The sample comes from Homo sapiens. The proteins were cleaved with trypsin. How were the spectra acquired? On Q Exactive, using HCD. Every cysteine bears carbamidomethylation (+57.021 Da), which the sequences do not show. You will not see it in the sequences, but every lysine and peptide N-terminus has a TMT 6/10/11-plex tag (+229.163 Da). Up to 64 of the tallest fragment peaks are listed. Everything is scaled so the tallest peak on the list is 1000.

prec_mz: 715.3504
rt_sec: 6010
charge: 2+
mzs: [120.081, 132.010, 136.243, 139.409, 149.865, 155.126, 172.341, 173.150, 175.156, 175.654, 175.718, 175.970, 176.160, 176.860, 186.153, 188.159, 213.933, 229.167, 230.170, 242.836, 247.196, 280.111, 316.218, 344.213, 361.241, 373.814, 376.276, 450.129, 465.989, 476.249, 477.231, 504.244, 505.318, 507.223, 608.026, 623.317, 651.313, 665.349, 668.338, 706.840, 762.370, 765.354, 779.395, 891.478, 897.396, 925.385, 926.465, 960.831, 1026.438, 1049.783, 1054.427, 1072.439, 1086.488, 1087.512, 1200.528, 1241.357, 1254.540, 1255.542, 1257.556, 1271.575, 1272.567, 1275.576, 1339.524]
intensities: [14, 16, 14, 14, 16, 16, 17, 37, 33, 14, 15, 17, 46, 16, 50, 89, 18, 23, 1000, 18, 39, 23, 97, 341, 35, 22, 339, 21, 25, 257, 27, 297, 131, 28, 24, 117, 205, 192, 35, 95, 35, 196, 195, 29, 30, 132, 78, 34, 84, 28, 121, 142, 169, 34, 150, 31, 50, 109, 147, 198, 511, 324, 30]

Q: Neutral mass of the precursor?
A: 1428.686 Da; that is (m/z − 1.00728) times 2.

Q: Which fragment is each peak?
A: 230.17 is whole tag | 344.21 is b1 | 376.28 is y1 | 504.24 is b2 | 476.25 is a2 | 651.31 is b3 | 765.35 is b4 | 779.40 is y4 | 665.35 is y3 | 1086.49 is y6 | 925.39 is b5 | 505.32 is y2 | 1054.43 is b6 | 623.32 is a3 | 316.22 is a1 | 706.84 is precursor-NH3++ | 1026.44 is a6 | 926.47 is y5 | 762.37 is y4-NH3 | 897.40 is a5 | 120.08 is imm(F)

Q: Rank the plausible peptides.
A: NCFNCEK, very high, 99%

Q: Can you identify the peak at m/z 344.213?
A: The peak at m/z 344.213 is b1: the first residue (N), charge 1+.

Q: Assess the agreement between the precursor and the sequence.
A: The deviation from the calculated m/z of 715.3521 is -2.3 ppm.